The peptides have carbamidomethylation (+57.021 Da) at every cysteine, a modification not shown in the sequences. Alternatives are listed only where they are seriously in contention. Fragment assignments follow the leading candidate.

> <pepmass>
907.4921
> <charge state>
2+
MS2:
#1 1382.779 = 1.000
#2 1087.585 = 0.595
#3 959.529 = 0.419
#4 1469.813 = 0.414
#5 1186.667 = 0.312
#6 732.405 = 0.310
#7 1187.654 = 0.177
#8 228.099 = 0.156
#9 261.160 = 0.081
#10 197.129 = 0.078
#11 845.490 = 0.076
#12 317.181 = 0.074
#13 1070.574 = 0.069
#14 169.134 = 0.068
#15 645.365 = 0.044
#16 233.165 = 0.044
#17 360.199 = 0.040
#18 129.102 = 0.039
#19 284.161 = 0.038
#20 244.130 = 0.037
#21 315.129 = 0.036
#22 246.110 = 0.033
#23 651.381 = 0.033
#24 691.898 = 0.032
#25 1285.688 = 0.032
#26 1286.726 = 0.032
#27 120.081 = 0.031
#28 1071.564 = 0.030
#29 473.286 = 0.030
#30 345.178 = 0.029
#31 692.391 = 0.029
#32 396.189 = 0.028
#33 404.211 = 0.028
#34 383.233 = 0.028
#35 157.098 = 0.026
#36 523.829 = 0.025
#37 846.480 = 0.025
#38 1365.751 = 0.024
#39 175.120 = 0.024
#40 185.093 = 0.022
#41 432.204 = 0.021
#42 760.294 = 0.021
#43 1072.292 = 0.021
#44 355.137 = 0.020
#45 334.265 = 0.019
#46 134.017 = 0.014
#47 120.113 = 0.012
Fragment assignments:
m/z 175.12: y1
m/z 360.20: y3
m/z 473.29: y4
m/z 645.37: y6
m/z 732.41: y7
m/z 845.49: y8
m/z 959.53: y9
m/z 1087.59: y10
m/z 1186.67: y11
m/z 1382.78: y13
m/z 691.90: y13^2
m/z 1469.81: y14
m/z 246.11: b3
m/z 345.18: b4
m/z 432.20: b5
m/z 1070.57: y10-17
m/z 1365.75: y13-17
m/z 228.10: b3-18
m/z 317.18: a4
m/z 129.10: int(GV-28)
m/z 157.10: int(GV)
m/z 169.13: int(PV-28)
m/z 185.09: int(SP)
m/z 197.13: int(PV)
m/z 244.13: int(GVS)
m/z 284.16: int(VSP)
m/z 383.23: int(VSPV)
m/z 651.38: int(PVVQNI)
Best candidate: STGVSPVVQNISTAIANR
Chance of being right: 0.99
Mods: none
Calculated monoisotopic mass: 1812.9694 Da
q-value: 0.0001

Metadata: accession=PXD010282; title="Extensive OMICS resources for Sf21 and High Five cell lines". Species in the dataset: Spodoptera frugiperda and Trichoplusia ni. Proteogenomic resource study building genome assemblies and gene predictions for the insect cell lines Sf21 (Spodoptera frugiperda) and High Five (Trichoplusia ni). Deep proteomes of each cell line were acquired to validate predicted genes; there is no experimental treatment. Recorded for this sample: strain: High Five; material: cells; extract: tryptic peptides, high pH reversed-phase prefractionated; method: MaxQuant Andromeda peak list, HCD FTMS. The peptides come from proteins digested with trypsin. Multiply charged fragments may be listed at their singly charged m/z, since the data were charge-deconvoluted.